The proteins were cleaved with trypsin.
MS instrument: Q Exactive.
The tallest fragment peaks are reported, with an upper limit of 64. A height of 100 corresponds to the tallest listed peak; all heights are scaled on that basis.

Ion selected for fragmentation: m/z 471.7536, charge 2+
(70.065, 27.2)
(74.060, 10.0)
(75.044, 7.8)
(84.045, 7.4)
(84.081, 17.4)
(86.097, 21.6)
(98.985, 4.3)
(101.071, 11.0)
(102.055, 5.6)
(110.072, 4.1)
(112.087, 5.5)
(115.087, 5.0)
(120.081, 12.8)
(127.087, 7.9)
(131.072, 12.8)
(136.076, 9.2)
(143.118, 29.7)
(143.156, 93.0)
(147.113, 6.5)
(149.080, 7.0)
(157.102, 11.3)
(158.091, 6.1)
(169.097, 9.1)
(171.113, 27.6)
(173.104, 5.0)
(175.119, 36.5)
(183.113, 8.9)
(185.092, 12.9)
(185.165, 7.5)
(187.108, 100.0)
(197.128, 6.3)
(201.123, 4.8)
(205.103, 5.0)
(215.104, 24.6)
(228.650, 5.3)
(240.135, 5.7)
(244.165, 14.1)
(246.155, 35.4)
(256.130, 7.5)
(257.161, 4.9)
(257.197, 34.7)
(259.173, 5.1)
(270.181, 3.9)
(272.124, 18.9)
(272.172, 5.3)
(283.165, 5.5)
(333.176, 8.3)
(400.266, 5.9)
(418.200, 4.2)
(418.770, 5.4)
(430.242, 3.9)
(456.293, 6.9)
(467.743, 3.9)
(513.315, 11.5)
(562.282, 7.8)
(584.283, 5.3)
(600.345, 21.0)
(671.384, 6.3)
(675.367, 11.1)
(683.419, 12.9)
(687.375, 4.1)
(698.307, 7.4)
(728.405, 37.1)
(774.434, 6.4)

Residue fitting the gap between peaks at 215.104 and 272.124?
The peaks are 57.020 apart, matching glycine (G) with residue mass 57.021.

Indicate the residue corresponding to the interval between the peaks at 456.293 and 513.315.
Observed 57.022, residue mass 57.021, matched to glycine (G).

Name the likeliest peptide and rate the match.
DVGASGPALR
Certainty: near certain, 99%

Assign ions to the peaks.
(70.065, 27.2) imm P
(74.060, 10.0) unassigned
(75.044, 7.8) unassigned
(84.045, 7.4) unassigned
(84.081, 17.4) unassigned
(86.097, 21.6) imm L/I
(98.985, 4.3) unassigned
(101.071, 11.0) unassigned
(102.055, 5.6) unassigned
(110.072, 4.1) unassigned
(112.087, 5.5) imm R-NH3
(115.087, 5.0) unassigned
(120.081, 12.8) unassigned
(127.087, 7.9) unassigned
(131.072, 12.8) unassigned
(136.076, 9.2) unassigned
(143.118, 29.7) unassigned
(143.156, 93.0) unassigned
(147.113, 6.5) unassigned
(149.080, 7.0) unassigned
(157.102, 11.3) unassigned
(158.091, 6.1) y1-NH3
(169.097, 9.1) unassigned
(171.113, 27.6) unassigned
(173.104, 5.0) unassigned
(175.119, 36.5) y1
(183.113, 8.9) unassigned
(185.092, 12.9) unassigned
(185.165, 7.5) unassigned
(187.108, 100.0) a2
(197.128, 6.3) unassigned
(201.123, 4.8) unassigned
(205.103, 5.0) unassigned
(215.104, 24.6) b2
(228.650, 5.3) unassigned
(240.135, 5.7) unassigned
(244.165, 14.1) unassigned
(246.155, 35.4) unassigned
(256.130, 7.5) unassigned
(257.161, 4.9) y5²⁺
(257.197, 34.7) unassigned
(259.173, 5.1) unassigned
(270.181, 3.9) unassigned
(272.124, 18.9) b3
(272.172, 5.3) unassigned
(283.165, 5.5) unassigned
(333.176, 8.3) unassigned
(400.266, 5.9) unassigned
(418.200, 4.2) unassigned
(418.770, 5.4) unassigned
(430.242, 3.9) unassigned
(456.293, 6.9) y4
(467.743, 3.9) unassigned
(513.315, 11.5) y5
(562.282, 7.8) unassigned
(584.283, 5.3) unassigned
(600.345, 21.0) y6
(671.384, 6.3) y7
(675.367, 11.1) unassigned
(683.419, 12.9) unassigned
(687.375, 4.1) unassigned
(698.307, 7.4) unassigned
(728.405, 37.1) y8
(774.434, 6.4) unassigned

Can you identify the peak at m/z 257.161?
mz=257.161; ion=y5²⁺; description=the last 5 residues (GPALR), charge 2+